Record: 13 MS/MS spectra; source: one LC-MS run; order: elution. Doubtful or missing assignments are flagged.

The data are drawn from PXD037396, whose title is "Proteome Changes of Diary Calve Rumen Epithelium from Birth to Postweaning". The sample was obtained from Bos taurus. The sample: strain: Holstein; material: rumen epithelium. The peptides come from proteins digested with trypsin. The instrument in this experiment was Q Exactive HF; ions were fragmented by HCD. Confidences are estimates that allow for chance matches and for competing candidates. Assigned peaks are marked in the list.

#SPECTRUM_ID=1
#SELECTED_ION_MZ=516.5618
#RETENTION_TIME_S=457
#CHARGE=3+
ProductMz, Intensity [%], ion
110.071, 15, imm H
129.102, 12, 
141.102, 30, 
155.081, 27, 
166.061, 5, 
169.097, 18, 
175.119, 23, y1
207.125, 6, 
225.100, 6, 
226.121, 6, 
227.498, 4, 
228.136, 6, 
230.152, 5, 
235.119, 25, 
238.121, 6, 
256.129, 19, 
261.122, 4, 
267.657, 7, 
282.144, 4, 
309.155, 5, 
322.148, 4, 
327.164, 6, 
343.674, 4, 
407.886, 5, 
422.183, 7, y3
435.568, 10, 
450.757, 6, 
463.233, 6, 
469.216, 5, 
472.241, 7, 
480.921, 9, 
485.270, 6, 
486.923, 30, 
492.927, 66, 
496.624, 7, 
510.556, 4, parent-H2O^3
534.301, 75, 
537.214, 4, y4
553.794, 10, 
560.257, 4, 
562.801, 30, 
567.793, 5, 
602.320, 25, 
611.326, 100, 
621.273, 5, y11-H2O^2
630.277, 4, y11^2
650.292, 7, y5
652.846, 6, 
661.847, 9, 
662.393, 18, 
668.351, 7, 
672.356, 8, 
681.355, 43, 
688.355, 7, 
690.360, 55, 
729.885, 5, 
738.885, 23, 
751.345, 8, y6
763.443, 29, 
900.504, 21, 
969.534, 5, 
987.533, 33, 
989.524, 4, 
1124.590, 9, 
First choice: C[+57.0215]KEGGQHTLDSC[+57.0215]R
P(correct): 90%
Alternative assignments: none close
Intensity explained: 8% | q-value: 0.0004 | Observed mass: 1546.664 Da

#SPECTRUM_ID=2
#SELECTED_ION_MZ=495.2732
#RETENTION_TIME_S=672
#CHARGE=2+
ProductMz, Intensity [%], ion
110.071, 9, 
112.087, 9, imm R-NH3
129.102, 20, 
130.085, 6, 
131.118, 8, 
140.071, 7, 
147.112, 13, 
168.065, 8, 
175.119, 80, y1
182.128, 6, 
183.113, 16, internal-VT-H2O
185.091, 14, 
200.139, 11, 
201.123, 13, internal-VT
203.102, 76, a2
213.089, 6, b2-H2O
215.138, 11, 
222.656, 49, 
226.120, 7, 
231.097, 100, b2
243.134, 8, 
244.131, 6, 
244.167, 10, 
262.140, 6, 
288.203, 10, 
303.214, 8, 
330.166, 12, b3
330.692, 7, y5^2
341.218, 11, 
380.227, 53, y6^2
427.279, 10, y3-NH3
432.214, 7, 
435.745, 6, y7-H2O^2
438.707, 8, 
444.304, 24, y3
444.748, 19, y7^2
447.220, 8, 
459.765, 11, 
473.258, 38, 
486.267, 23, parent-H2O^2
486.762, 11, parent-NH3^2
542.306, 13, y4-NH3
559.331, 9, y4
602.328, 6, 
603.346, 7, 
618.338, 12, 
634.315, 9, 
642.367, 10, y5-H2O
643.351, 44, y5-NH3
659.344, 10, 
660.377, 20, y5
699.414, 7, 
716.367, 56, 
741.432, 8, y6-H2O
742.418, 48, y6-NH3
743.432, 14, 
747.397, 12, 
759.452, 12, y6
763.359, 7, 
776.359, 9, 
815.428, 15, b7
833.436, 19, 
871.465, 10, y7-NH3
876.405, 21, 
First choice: TEVTDLRR
P(correct): 99%
Alternative assignments: none close
Intensity explained: 57% | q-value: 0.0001 | Observed mass: 988.532 Da

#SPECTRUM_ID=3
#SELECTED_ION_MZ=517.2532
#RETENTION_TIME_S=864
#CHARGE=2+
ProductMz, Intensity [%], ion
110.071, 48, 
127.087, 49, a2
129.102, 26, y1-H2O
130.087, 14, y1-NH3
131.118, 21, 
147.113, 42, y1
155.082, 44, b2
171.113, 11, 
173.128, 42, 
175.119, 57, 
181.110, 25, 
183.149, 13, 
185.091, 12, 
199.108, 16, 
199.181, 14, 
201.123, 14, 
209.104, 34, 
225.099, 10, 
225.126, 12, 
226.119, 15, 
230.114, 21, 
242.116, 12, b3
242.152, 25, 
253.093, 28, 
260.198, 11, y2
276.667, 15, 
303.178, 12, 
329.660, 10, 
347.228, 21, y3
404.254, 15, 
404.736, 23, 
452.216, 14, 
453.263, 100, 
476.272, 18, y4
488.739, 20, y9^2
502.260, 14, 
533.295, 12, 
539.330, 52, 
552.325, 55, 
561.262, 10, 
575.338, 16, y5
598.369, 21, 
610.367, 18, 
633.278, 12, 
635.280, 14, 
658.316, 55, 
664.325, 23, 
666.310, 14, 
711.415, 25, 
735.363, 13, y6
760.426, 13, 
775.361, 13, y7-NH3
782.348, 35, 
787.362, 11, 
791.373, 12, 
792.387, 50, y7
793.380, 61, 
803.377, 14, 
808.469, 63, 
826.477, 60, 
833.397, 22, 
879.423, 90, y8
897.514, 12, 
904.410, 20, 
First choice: GPSGC[+57.0215]VESLK
P(correct): 99%
Alternative assignments: none close
Intensity explained: 26% | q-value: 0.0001 | Observed mass: 1032.492 Da

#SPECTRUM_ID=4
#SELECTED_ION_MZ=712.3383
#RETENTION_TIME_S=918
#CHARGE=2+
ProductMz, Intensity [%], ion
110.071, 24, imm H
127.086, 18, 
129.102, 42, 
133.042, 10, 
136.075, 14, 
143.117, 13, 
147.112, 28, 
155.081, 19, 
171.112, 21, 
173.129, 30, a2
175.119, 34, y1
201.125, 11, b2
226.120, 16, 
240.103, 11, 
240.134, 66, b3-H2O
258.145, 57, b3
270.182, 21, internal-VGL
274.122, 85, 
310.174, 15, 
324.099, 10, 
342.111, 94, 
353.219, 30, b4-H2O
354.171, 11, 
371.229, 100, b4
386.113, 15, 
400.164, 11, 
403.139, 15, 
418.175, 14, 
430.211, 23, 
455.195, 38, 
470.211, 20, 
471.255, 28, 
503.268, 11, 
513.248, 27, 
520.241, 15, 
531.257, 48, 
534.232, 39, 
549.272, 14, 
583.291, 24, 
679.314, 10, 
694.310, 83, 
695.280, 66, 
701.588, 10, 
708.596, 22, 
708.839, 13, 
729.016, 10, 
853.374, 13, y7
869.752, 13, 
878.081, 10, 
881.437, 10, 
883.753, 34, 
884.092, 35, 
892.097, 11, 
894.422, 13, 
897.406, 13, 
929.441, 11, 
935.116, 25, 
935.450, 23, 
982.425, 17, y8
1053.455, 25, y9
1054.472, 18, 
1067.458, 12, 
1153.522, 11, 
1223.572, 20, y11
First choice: TVGLAEEDEHAPR
P(correct): 90%
Alternative assignments: none close
Intensity explained: 27% | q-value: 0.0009 | Observed mass: 1422.662 Da

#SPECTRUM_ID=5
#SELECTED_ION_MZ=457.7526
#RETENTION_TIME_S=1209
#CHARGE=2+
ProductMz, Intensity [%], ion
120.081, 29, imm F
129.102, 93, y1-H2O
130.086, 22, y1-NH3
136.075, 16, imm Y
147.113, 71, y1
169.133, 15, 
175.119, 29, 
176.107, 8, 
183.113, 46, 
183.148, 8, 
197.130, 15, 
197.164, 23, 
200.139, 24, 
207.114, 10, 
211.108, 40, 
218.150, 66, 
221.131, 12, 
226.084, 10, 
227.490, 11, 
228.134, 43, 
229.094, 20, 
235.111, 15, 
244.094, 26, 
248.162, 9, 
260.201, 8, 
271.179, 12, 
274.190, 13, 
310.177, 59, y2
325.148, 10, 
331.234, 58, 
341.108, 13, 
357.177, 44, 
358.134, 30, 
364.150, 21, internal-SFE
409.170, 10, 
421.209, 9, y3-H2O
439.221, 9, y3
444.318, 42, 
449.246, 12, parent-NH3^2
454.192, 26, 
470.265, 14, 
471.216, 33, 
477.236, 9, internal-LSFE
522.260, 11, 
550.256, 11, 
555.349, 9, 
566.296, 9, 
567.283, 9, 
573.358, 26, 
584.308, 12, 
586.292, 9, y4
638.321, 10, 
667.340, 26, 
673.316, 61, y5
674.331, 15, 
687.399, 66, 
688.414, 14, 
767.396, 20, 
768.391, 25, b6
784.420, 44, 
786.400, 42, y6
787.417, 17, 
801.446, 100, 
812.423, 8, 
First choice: KLSFEYK
P(correct): 99%
Alternative assignments: none close
Intensity explained: 30% | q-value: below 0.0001 | Observed mass: 913.491 Da
Likely interfering peptide: LNNELLAK [z=2] - y2 218.150, b2 228.134, y3 331.234, y4 444.318, y5 573.358, b5 584.308, y6 687.399, y7 801.446

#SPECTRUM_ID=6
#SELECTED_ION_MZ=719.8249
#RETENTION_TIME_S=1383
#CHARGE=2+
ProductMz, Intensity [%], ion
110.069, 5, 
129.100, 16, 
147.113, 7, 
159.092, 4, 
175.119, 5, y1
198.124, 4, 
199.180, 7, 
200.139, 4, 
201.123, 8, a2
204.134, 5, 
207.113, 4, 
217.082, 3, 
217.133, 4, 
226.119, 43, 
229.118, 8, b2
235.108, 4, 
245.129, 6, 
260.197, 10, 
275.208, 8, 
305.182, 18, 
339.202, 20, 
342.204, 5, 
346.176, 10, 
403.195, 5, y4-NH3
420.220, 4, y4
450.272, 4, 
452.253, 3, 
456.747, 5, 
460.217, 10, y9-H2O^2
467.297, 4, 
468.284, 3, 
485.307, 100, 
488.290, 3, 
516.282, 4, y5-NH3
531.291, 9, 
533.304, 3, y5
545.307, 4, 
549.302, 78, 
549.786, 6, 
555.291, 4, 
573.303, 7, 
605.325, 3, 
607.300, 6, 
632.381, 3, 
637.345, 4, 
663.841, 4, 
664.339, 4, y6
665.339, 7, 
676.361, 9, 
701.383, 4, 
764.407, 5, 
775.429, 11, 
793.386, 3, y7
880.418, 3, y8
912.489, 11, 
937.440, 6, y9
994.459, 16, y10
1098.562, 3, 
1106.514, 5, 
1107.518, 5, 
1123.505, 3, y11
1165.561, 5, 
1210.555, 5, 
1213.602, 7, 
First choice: LDSEGGSEMLSSAR
P(correct): 90%
Alternative assignments: none close
Intensity explained: 14% | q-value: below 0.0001 | Observed mass: 1437.635 Da
Likely interfering peptide: ILDWHVANTDKK [z=2] - y1 147.113, y2 275.208, b3 342.204, y5 605.325, b5 665.339, y6 676.361, b6 764.407, y7 775.429, y8 912.489, y9 1098.562, b10 1165.561, y10 1213.602

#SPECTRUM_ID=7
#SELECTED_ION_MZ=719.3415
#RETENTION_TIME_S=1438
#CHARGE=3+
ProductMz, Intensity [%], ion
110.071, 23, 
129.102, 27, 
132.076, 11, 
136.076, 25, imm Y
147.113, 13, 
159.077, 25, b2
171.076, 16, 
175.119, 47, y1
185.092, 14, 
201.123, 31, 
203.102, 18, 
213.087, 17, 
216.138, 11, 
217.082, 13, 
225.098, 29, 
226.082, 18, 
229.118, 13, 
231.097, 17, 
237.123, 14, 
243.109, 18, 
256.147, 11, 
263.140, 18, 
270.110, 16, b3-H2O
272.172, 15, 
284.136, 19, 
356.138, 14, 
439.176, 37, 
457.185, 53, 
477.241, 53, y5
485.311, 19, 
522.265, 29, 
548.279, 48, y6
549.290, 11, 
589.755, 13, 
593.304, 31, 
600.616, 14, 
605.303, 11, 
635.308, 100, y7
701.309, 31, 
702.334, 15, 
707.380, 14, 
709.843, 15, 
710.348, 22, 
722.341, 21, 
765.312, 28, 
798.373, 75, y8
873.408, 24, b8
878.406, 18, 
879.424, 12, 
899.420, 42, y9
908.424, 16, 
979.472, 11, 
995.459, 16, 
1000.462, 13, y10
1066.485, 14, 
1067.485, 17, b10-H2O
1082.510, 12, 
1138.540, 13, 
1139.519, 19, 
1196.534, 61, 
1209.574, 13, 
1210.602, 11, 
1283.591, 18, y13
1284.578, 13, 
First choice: ASESSKPWPDATTYSAGSASR
P(correct): 90%
Alternative assignments: none close
Intensity explained: 34% | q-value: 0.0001 | Observed mass: 2155.003 Da
Likely interfering peptide: NQGGSSWEAPYSR [z=2] - b2 243.109, y4 522.265, y5 593.304, y6 722.341, y7 908.424, y8 995.459, y11 1196.534

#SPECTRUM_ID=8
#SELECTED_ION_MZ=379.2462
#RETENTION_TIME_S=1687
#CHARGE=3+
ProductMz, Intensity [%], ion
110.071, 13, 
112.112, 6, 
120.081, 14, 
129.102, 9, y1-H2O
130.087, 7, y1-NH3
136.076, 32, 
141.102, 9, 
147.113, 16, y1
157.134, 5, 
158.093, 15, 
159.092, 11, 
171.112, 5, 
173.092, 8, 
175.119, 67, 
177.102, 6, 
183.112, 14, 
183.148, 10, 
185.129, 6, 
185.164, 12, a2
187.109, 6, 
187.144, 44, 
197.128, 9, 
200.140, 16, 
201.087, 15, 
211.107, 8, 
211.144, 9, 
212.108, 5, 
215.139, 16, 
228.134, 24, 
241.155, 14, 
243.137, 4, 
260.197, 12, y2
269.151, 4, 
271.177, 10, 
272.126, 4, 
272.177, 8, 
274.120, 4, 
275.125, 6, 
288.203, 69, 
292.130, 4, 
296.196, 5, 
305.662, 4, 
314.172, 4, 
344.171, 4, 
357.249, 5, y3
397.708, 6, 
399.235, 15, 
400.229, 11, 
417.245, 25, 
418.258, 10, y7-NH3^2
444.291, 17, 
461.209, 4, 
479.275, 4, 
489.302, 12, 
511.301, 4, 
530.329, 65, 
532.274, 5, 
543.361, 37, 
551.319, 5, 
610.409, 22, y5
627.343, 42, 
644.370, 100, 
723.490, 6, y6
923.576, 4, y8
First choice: VLAEIPRPLK
P(correct): 90%
Alternative assignments: none close
Intensity explained: 11% | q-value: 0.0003 | Observed mass: 1134.717 Da

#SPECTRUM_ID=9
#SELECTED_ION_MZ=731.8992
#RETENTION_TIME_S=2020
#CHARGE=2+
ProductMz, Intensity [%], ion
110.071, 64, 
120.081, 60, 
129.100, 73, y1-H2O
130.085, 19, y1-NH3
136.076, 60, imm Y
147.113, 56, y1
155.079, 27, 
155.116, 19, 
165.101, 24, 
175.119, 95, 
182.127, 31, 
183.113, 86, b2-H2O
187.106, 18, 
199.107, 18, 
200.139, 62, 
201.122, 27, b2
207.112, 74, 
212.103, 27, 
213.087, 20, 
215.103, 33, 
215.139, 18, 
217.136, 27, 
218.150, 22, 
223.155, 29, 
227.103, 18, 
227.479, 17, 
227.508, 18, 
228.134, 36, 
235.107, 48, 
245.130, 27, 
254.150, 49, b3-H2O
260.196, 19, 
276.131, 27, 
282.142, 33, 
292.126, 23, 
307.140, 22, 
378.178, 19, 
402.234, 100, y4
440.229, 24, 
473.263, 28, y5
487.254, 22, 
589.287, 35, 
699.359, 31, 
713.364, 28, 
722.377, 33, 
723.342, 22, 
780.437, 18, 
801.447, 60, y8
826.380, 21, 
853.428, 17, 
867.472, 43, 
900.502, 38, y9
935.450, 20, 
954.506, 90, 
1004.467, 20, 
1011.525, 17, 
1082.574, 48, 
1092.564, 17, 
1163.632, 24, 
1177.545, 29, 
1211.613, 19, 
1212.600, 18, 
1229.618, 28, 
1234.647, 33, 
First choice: LSAYQVTNLAPGTK
P(correct): 90%
Alternative assignments: none close
Intensity explained: 27% | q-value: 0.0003 | Observed mass: 1461.784 Da

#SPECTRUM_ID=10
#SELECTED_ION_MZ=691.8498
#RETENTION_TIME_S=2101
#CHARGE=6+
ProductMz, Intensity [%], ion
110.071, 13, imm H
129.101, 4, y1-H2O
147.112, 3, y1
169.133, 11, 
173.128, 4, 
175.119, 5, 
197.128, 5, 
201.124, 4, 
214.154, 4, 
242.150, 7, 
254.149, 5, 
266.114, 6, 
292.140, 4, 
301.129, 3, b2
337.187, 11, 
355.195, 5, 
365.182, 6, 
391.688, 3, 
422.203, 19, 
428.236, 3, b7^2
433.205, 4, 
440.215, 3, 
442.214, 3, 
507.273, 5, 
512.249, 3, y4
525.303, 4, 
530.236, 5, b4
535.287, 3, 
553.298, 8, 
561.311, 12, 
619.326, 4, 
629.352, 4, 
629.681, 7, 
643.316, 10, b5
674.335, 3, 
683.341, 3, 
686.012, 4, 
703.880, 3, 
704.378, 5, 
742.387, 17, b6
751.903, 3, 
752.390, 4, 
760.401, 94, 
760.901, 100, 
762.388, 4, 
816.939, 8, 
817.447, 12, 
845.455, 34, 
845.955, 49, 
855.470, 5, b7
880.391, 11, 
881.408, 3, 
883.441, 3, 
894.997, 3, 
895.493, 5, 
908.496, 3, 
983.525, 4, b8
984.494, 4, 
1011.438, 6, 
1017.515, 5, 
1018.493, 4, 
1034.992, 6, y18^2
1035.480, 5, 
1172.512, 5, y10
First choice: HYQTLVIQLPGHPQHQTVTTTEITHLGTC[+57.0215]QDVNHNK
P(correct): 90%
Alternative assignments: none close
Intensity explained: 13% | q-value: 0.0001 | Observed mass: 4145.055 Da

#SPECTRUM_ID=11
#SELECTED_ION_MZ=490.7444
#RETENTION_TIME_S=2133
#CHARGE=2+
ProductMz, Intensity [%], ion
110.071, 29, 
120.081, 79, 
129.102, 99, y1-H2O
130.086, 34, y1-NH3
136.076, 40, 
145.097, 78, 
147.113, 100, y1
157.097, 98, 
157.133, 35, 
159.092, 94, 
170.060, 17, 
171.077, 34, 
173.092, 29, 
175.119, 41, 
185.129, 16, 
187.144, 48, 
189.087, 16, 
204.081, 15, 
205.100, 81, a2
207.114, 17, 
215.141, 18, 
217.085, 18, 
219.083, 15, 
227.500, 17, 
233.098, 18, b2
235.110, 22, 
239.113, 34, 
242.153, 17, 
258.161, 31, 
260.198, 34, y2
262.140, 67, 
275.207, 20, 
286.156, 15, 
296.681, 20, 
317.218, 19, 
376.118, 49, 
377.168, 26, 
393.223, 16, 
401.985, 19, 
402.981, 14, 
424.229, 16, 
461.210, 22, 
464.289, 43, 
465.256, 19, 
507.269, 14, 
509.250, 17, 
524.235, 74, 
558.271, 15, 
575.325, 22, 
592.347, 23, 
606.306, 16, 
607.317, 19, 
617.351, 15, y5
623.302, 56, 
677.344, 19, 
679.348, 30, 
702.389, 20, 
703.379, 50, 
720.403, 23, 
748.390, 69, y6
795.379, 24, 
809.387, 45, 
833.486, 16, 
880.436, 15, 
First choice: TMMEDIIK
P(correct): 99%
Alternative assignments: none close
Intensity explained: 21% | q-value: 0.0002 | Observed mass: 979.474 Da
Likely interfering peptide: GKTHTLLQQFGLK [z=3] - y3 317.218, b4 424.229, y4 464.289, y5 592.347, y6 720.403, y7 833.486

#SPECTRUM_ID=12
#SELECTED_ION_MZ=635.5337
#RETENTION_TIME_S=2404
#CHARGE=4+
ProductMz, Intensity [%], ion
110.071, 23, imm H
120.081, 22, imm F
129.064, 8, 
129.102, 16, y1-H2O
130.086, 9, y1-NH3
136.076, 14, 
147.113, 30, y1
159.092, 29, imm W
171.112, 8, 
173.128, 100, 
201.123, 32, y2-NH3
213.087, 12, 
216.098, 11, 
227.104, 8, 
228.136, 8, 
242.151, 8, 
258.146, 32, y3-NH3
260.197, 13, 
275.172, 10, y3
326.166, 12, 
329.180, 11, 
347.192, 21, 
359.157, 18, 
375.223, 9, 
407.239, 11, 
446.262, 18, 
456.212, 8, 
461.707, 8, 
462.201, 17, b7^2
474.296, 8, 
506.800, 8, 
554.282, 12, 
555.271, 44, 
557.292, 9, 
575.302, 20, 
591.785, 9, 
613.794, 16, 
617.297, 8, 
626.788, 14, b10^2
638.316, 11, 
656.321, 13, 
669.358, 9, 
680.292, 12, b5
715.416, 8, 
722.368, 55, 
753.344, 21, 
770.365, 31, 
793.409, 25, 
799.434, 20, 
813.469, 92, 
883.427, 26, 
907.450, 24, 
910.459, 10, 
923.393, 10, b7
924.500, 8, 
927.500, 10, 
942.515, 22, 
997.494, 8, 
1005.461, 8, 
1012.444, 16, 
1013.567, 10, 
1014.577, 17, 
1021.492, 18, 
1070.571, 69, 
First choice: [-17.0265]-QFHFHWGITDDC[+57.0215]GSEHLVDGAK
P(correct): 60%
Alternative assignments: none close
Observed mass: 2538.106 Da

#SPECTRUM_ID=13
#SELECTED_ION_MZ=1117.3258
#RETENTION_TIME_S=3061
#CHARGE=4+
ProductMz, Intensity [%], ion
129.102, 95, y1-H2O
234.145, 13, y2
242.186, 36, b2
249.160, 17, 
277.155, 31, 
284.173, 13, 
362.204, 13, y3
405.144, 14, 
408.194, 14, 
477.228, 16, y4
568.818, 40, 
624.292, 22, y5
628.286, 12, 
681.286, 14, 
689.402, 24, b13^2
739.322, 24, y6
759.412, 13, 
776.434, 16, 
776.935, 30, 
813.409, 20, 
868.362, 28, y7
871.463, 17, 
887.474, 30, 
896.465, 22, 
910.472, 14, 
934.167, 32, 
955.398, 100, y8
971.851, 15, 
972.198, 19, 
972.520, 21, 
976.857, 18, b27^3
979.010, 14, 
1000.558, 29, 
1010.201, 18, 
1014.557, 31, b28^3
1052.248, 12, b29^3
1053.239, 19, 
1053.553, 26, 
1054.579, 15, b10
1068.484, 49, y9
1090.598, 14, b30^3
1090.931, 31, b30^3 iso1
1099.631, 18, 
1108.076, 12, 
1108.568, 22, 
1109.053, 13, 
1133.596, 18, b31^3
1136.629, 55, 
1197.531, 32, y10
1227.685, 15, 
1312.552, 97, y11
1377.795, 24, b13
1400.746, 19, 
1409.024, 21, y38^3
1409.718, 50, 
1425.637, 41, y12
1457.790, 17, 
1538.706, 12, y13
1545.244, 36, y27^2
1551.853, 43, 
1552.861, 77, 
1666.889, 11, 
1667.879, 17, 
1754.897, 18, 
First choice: LKPATDKDGKPLLPEAEEKPKPLSESELIDELSEDFDQSK
P(correct): 90%
Alternative assignments: none close
Intensity explained: 48% | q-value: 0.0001 | Observed mass: 4465.274 Da